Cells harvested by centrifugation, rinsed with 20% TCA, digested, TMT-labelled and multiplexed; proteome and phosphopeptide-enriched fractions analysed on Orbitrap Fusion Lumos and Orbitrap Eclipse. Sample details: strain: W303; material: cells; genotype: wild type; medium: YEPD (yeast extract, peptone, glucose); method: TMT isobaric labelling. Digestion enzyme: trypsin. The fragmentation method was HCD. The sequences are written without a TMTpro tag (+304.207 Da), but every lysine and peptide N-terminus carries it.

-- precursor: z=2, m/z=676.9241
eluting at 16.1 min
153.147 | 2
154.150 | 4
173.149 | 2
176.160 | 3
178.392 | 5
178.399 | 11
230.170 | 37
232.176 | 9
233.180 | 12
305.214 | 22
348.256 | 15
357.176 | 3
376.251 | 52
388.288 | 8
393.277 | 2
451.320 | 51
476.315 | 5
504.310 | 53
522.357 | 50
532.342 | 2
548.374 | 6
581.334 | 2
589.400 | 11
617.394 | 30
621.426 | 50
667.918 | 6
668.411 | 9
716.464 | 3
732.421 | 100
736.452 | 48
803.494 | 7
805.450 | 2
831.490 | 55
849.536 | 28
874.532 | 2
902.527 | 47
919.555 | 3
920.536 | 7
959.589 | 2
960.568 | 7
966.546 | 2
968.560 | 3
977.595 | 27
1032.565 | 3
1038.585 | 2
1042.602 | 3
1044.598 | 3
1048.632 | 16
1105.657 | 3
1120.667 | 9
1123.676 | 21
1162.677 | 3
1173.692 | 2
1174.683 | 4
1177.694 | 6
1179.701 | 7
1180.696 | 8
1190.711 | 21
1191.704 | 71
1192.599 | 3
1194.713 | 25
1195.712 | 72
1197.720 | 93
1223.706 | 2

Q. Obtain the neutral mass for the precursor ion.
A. In daltons, 1351.834, from (m/z − 1.00728) × 2.

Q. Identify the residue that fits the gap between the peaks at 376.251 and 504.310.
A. A difference of 128.059 is observed; it matches glutamine (Q), residue mass 128.059.

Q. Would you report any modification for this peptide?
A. No, nothing to report.

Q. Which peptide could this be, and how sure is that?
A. AQIDVAK, probability 99%

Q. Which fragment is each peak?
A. y1 451.32; y2 522.36; y3 621.43; y4 736.45; y5 849.54; y6 977.60; b1 376.25; b2 504.31; b3 617.39; b4 732.42; b5 831.49; b6 902.53; y6-H2O 959.59; y6-NH3 960.57; a1 348.26; a2 476.32; a3 589.40; a5 803.49; a6 874.53; parent-H2O^2 667.92; parent-NH3^2 668.41; internal QID 357.18; tag ion 305.21